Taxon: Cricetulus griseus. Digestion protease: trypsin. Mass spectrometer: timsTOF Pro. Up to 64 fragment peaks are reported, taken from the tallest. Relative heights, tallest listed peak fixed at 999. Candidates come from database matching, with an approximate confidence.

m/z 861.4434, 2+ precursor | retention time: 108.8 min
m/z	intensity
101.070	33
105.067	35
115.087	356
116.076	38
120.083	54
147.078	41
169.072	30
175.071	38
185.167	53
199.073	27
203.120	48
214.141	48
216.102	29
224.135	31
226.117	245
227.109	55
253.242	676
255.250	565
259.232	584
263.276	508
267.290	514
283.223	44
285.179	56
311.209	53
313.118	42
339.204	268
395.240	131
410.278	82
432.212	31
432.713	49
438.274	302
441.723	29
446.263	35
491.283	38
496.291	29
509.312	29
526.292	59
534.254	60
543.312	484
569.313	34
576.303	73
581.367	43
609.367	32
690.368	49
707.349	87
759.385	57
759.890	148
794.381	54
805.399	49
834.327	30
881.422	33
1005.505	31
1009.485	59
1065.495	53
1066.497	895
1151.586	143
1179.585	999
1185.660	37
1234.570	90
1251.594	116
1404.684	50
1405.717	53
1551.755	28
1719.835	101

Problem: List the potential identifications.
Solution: (tmtpro)-EGTDSSQGIPQLVS - almost certain, 99%

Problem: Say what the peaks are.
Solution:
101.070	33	imm(Q)
105.067	35	unassigned
115.087	356	unassigned
116.076	38	unassigned
120.083	54	unassigned
147.078	41	unassigned
169.072	30	unassigned
175.071	38	unassigned
185.167	53	unassigned
199.073	27	unassigned
203.120	48	unassigned
214.141	48	unassigned
216.102	29	unassigned
224.135	31	unassigned
226.117	245	unassigned
227.109	55	unassigned
253.242	676	unassigned
255.250	565	unassigned
259.232	584	unassigned
263.276	508	unassigned
267.290	514	unassigned
283.223	44	unassigned
285.179	56	unassigned
311.209	53	unassigned
313.118	42	unassigned
339.204	268	internal IPQ
395.240	131	unassigned
410.278	82	unassigned
432.212	31	unassigned
432.713	49	unassigned
438.274	302	internal PQLV
441.723	29	unassigned
446.263	35	y4
491.283	38	b2
496.291	29	unassigned
509.312	29	unassigned
526.292	59	y5-NH3
534.254	60	unassigned
543.312	484	y5
569.313	34	unassigned
576.303	73	unassigned
581.367	43	unassigned
609.367	32	unassigned
690.368	49	unassigned
707.349	87	b4
759.385	57	unassigned
759.890	148	unassigned
794.381	54	b5
805.399	49	unassigned
834.327	30	unassigned
881.422	33	b6
1005.505	31	unassigned
1009.485	59	b7
1065.495	53	unassigned
1066.497	895	b8
1151.586	143	a9
1179.585	999	b9
1185.660	37	unassigned
1234.570	90	unassigned
1251.594	116	unassigned
1404.684	50	b11
1405.717	53	unassigned
1551.755	28	unassigned
1719.835	101	unassigned